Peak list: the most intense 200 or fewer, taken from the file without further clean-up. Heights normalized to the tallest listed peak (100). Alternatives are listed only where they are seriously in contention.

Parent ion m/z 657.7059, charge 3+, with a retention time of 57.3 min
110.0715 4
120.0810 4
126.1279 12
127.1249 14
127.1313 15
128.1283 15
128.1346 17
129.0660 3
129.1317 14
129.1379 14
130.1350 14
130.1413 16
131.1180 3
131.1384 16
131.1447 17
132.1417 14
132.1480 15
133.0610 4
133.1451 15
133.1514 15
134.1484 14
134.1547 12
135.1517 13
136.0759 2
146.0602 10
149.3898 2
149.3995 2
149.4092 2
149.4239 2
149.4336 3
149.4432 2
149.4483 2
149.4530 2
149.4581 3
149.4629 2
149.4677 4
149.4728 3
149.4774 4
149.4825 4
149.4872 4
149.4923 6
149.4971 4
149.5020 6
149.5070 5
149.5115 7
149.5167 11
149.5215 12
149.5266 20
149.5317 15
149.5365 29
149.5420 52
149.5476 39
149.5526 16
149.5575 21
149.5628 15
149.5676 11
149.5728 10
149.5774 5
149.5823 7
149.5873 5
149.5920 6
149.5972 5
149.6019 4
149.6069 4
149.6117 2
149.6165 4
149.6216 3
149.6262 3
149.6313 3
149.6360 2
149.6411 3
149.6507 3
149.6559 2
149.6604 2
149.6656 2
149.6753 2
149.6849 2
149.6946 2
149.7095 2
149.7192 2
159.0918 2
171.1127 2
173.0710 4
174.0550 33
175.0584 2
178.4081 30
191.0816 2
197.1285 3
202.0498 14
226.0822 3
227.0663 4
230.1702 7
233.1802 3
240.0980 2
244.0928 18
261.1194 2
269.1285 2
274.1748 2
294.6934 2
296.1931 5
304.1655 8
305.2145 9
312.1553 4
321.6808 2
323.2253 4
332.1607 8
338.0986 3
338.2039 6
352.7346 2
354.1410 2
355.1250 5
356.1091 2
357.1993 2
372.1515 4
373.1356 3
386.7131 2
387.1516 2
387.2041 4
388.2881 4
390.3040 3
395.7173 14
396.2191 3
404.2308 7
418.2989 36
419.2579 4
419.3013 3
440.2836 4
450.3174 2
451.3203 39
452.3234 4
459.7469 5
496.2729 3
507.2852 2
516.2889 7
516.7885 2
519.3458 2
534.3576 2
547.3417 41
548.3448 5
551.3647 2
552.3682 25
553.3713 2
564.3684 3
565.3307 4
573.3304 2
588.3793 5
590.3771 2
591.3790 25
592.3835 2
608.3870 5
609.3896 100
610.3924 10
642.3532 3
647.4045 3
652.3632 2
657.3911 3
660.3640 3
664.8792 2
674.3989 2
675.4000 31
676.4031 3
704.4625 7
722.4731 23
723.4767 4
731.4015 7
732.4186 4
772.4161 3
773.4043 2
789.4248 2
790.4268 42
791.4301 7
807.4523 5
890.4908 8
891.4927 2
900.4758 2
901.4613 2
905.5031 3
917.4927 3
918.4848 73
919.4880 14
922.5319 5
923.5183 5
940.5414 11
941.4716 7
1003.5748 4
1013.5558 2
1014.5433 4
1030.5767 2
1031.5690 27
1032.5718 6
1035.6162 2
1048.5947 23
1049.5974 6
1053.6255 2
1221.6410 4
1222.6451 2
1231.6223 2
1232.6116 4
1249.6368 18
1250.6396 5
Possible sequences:
1. (tmtpro)-LEQDQLW(diox)IGTK(tmtpro)	probable, 90%
Monoisotopic mass: 1970.0970 Da | Mass error: -0.6 ppm | Share of listed intensity explained: 57% | Backbone bonds with an ion: 10 of 10 | Protein: Ubiquitin domain-containing protein UBFD1 (UBFD1, O14562) | Taxon: Homo sapiens | Measured neutral mass: 1970.096 Da
Peak assignments: reporter ion (126.1279) | reporter ion (127.1249) | reporter ion (127.1313) | reporter ion (128.1283) | reporter ion (128.1346) | reporter ion (129.1317) | reporter ion (129.1379) | reporter ion (130.1350) | reporter ion (130.1413) | reporter ion (131.1384) | reporter ion (131.1447) | reporter ion (132.1417) | reporter ion (132.1480) | reporter ion (133.1451) | reporter ion (133.1514) | reporter ion (134.1484) | reporter ion (134.1547) | reporter ion (135.1517) | W immonium (159.0918) | internal IG (171.1127) | internal QD (244.0928) | y3-18^2 (296.1931) | internal LW(diox)-28 (304.1655) | cleaved tag (305.2145) | internal LW(diox) (332.1607) | y4-18^2 (352.7346) | internal EQD-18 (355.1250) | internal QDQ (372.1515) | internal EQD (373.1356) | a1 (390.3040) | b1 (418.2989) | b1 M+1 (419.3013) | y1 (451.3203) | y1 M+1 (452.3234) | a2 (519.3458) | y2-18 (534.3576) | b2 (547.3417) | b2 M+1 (548.3448) | y2 (552.3682) | y2 M+1 (553.3713) | y3-18 (591.3790) | y3-18 M+1 (592.3835) | y3 (609.3896) | y3 M+1 (610.3924) | a3 (647.4045) | b3 (675.4000) | b3 M+1 (676.4031) | y4-18 (704.4625) | y4 (722.4731) | y4 M+1 (723.4767) | b4-18 (772.4161) | b4-17 (773.4043) | b4 (790.4268) | b4 M+1 (791.4301) | a5 (890.4908) | a5 M+1 (891.4927) | b5-18 (900.4758) | b5-17 (901.4613) | b5 (918.4848) | b5 M+1 (919.4880) | y5-18 (922.5319) | y5-17 (923.5183) | y5 (940.5414) | a6 (1003.5748) | b6-18 (1013.5558) | b6-17 (1014.5433) | b6 (1031.5690) | b6 M+1 (1032.5718) | y6-18 (1035.6162) | y6 (1053.6255) | a7 (1221.6410) | a7 M+1 (1222.6451) | b7-18 (1231.6223) | b7-17 (1232.6116) | b7 (1249.6368) | b7 M+1 (1250.6396)

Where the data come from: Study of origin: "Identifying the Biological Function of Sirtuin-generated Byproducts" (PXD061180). This one is from Homo sapiens. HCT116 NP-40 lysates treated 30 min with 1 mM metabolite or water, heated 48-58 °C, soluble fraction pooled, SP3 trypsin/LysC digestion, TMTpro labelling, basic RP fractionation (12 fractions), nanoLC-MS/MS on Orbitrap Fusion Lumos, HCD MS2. Experimental condition: strain: HCT116; material: cell lysate; extract: soluble fraction after 48-58 °C heat gradient; multiplexed treatments: water control, O-acetyl-ADP-ribose, ADP-ribose, nicotinamide, NAD, AMP (1 mM each). Proteins were cut into peptides with trypsin. The instrument was Orbitrap Fusion Lumos, and the fragmentation method was HCD.